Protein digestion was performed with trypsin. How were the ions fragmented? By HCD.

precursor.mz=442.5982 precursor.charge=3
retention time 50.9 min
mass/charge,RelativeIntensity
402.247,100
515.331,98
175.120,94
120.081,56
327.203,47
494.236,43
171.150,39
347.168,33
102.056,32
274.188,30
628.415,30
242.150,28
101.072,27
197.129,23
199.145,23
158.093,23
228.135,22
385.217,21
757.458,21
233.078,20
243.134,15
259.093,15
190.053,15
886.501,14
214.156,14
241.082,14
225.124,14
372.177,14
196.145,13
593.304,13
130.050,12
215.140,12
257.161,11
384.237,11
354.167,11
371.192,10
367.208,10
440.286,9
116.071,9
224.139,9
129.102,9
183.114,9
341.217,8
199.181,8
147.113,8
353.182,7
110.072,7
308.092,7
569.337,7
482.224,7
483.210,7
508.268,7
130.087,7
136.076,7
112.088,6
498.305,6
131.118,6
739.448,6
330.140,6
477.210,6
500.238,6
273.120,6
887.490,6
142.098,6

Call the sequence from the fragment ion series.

Converting the precursor at m/z 442.5982 (3+) to neutral mass gives 1324.773 Da.

y series, C-terminal residue first, counted from water plus a proton (19.018):
y1 175.120: +156.102 = R
y2 274.188: +99.068 = V
y3 402.247: +128.059 = Q
y4 515.331: +113.084 = L/I
y5 628.415: +113.084 = L/I
y6 757.458: +129.043 = E
y7 886.501: +129.043 = E
Final y -> MH+: 439.28 = an unread stretch

b series, N-terminal residue first, counted from a proton (1.007):
b2 199.145: +198.138 = a gap consistent with V + V
b3 327.203: +128.058 = Q
b4 440.286: +113.083 = L/I

These steps get as far as <gap 198.138>QLEELLQVR, leaving the gaps open. L stands for leucine or isoleucine, which have the same mass.

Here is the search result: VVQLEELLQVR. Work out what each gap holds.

VV weighs 198.137, for the gap of 198.138.
Total: 1324.771 Da calculated, 1324.773 Da from the precursor.

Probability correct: 99%
Ion assignments:
ion	m/z
y3	402.247
y4	515.331
y1	175.120
b3	327.203
a2	171.150
immonium E	102.056
y2	274.188
y5	628.415
internal QL	242.150
immonium Q	101.072
b2	199.145
y1-NH3	158.093
internal VQ	228.135
y3-NH3	385.217
y6	757.458
internal LE	243.134
internal EE	259.093
y7	886.501
internal QL-CO	214.156
internal EE-H2O	241.082
internal LE-H2O	225.124
internal LEE	372.177
internal LE-CO	215.140
y2-NH3	257.161
y3-H2O	384.237
internal LEE-H2O	354.167
internal QLE	371.192
b4	440.286
internal VQL	341.217
internal QLE-H2O	353.182
immonium R-NH3	112.088
y4-NH3	498.305
y6-H2O	739.448
internal QLEE	500.238